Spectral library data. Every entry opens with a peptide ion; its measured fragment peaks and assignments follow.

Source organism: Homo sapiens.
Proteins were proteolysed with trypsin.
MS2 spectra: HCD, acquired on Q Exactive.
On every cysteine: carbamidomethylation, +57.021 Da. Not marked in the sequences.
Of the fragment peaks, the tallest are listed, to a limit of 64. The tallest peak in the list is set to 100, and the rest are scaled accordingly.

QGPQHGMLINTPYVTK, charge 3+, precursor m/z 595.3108
1175.524 (10)
1017.427 (17)
1012.459 (33)
975.503 (9)
945.460 (12) b9-NH3
935.521 (20) y8
897.431 (11)
888.384 (38)
849.405 (16) b8
832.379 (60) b8-NH3
831.395 (15) b8-H2O
822.436 (55) y7
805.413 (20) y7-NH3
804.415 (19)
773.357 (37)
768.391 (24)
736.318 (11) b7
719.294 (62) b7-NH3
718.305 (15) b7-H2O
708.394 (23) y6
655.305 (51)
637.296 (13)
610.294 (92)
607.345 (67) y5
588.254 (36) b6-NH3
587.269 (10) b6-H2O
542.220 (23)
531.228 (10) b5-NH3
530.258 (10) b10-NH3^2
524.211 (13)
461.239 (11) TPYV internal
447.231 (77)
430.205 (18)
429.222 (13)
425.206 (9) b8^2
416.200 (32) b8-H2O^2
411.208 (10)
402.203 (13)
370.701 (11)
360.194 (14) PYV internal
359.658 (31) b7-H2O^2
347.229 (15) y3
345.660 (15)
330.664 (9)
326.148 (9)
322.152 (17)
319.173 (45)
305.650 (9)
304.176 (9) y5^2
294.634 (11) b6-NH3^2
294.138 (38) b6-H2O^2
265.628 (10) b5-H2O^2
261.124 (26) PY internal
251.102 (14)
248.161 (23) y2
233.128 (11) PY-CO internal
232.140 (10)
216.098 (9) NT internal
199.181 (10)
187.144 (13)
175.119 (11)
147.113 (14) y1
136.076 (100) imm(Y)
129.103 (16) y1-H2O
Posterior probability: 0.99

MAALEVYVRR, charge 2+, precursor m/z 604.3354
1059.595 (6) y9-NH3
1051.563 (12)
1033.549 (18) b9
1005.570 (9)
988.559 (12) y8-NH3
934.540 (6) y7
917.521 (11) y7-NH3
821.461 (13) y6
806.381 (5)
804.437 (25) y6-NH3
761.439 (4)
692.418 (13) y5
675.393 (17) y5-NH3
672.344 (5)
647.352 (5)
595.823 (24) precursor-NH3^2
595.329 (9) precursor-H2O^2
593.353 (11) y4
586.814 (5)
576.325 (17) y4-NH3
538.814 (19) y9^2
536.319 (6)
518.309 (4) VYVR internal
516.248 (7) b5
503.296 (27) y8^2
467.778 (12) y7^2
413.265 (6) y3-NH3
411.237 (5) y6^2
387.206 (7) b4
385.209 (5) AALE internal
359.211 (10) a4
346.714 (28) y5^2
314.170 (4) ALE internal
284.160 (8)
274.122 (80) b3
256.165 (5) AAL internal
243.134 (8) LE internal
223.156 (5)
203.085 (62) b2
200.139 (6)
189.087 (4)
185.128 (10) AL internal
183.113 (7)
175.119 (100) y1
175.090 (44) a2
158.092 (6) y1-NH3
158.063 (5)
157.134 (10) AL-CO internal
157.108 (7) y1-H2O
147.113 (13)
136.076 (18) imm(Y)
130.087 (8)
130.069 (12)
129.103 (19)
120.081 (8)
116.071 (6)
115.087 (5)
112.088 (17) imm(R-NH3)
110.072 (18)
104.054 (30) imm(M)
101.072 (5)
86.098 (50) imm(L/I)
84.082 (15)
84.046 (8) imm(E-H2O)
Posterior probability: 0.99

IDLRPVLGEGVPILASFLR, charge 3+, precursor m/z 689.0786
1149.666 (28) b11
1121.670 (19) a11
1072.649 (2) y10
1050.596 (42) b10
1036.583 (1)
1022.590 (3)
993.572 (5) b9
953.439 (2)
937.511 (4)
921.553 (11)
916.562 (100) y8
899.538 (3) y8-NH3
898.550 (1) y8-H2O
893.557 (10)
880.495 (1)
864.529 (5) b8
854.476 (1)
822.484 (15)
819.511 (11) y7
807.511 (9) b7
806.389 (4)
794.492 (1)
765.463 (3)
709.403 (1)
706.425 (49) y6
694.424 (5) b6
636.284 (1)
611.360 (1)
593.341 (21) y5
579.401 (2)
575.335 (2) b11^2
561.339 (3)
552.333 (2)
525.802 (8) b10^2
522.303 (9) y4
498.305 (4) b4
497.290 (4) b9^2
483.295 (2)
469.261 (1)
466.314 (1) LRPV internal
458.785 (27) y8^2
435.271 (2) y3
432.770 (2) b8^2
395.265 (3) PILA internal
357.176 (2) LGEG internal
324.228 (6) PIL internal
315.166 (1)
310.211 (1) PVL internal
288.204 (1) y2
271.176 (1) y2-NH3
270.192 (1) y2-H2O
253.166 (1)
244.093 (6) GEG internal
211.144 (17) PI internal
201.123 (1) a2
197.129 (2) PV internal
187.071 (4) GE internal
183.149 (28) PI-CO internal
175.119 (4) y1
171.112 (1) LG internal
169.133 (2) PV-CO internal
Posterior probability: 0.99

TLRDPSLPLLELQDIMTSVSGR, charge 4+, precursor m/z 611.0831
1235.703 (11) b11
1106.665 (8) b10
1093.530 (8) y10
993.575 (19) b9
966.485 (3)
965.451 (16)
947.461 (8) y9-H2O
922.528 (4)
850.451 (13) y8
817.917 (8)
817.413 (4)
809.441 (28)
796.946 (3)
783.438 (98) b7
765.423 (4) b7-H2O
755.443 (39) a7
737.361 (67) y7
719.352 (14) y7-H2O
694.419 (3)
670.350 (23) b6
652.337 (25) b6-H2O
618.853 (9)
618.361 (14)
609.351 (3) b11-H2O^2
606.322 (100) y6
566.356 (4) PLLEL internal
553.832 (16) b10^2
539.833 (3)
505.273 (54) y5
497.290 (8) b9^2
487.269 (3)
486.273 (14)
483.289 (3)
468.212 (7)
453.273 (24) PLLE internal
440.748 (18) b8^2
431.745 (4) b8-H2O^2
426.752 (3)
418.240 (26) y4
383.215 (3) b7-H2O^2
378.229 (4)
371.240 (4) b3
369.219 (3)
357.177 (18) LQD internal
356.216 (7) LLE internal
355.070 (29)
340.149 (4)
324.229 (11) LPL internal
319.172 (34) y3
302.147 (4) y3-NH3
299.063 (5)
285.009 (4)
244.093 (12) QD internal
243.134 (13) LE internal
242.149 (3) LQ internal
239.094 (4)
232.141 (3) y2
227.175 (4) LL internal
225.123 (3) LE-H2O internal
215.139 (8) b2
211.144 (20) LP internal
201.123 (9) SL internal
183.150 (17) LP-CO internal
175.119 (9) y1
Posterior probability: 0.99